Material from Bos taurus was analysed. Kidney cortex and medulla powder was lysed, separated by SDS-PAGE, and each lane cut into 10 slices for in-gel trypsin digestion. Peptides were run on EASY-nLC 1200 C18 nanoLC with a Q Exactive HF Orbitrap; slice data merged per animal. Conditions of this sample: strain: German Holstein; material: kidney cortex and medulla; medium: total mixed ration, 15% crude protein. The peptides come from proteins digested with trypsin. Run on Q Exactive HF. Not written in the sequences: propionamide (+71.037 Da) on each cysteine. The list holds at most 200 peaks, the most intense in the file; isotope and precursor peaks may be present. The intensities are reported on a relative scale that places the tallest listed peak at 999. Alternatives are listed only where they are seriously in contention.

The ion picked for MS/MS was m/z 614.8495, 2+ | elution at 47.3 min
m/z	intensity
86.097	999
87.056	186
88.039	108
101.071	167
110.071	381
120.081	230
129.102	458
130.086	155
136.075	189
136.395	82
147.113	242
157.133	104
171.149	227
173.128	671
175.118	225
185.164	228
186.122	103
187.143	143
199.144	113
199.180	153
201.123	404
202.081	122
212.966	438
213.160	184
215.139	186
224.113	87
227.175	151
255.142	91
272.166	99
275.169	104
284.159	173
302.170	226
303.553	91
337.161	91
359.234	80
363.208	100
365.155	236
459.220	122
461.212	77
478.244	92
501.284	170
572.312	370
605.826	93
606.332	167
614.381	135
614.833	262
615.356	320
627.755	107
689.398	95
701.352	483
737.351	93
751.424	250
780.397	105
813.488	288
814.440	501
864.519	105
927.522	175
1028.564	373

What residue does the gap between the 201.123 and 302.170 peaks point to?
A residue mass of 101.048, that of threonine (T), matches the observed gap of 101.047.

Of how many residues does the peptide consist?
A total of 12 residues.

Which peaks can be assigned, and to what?
175.118 y1, 272.166 y2, 501.284 y5, 572.312 y6, 701.352 y7, 814.440 y8, 927.522 y9, 1028.564 y10, 201.123 b2, 302.170 b3, 255.142 y2-NH3, 284.159 b3-H2O, 173.128 a2, 606.332 prec-NH3^2+, 187.143 int. TL-CO, 199.180 int. LL-CO, 215.139 int. TL, 227.175 int. LL, 86.097 immonium L/I

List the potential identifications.
* TVTLLEASAAPR | 99%

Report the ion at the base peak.
The m/z 86.097 peak is immonium L/I, meaning the immonium ion of leucine or isoleucine.

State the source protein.
Galactokinase (GALK1, A6H768), residues 352 to 363.

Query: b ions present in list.
b2 and b3.

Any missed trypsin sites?
No site was missed.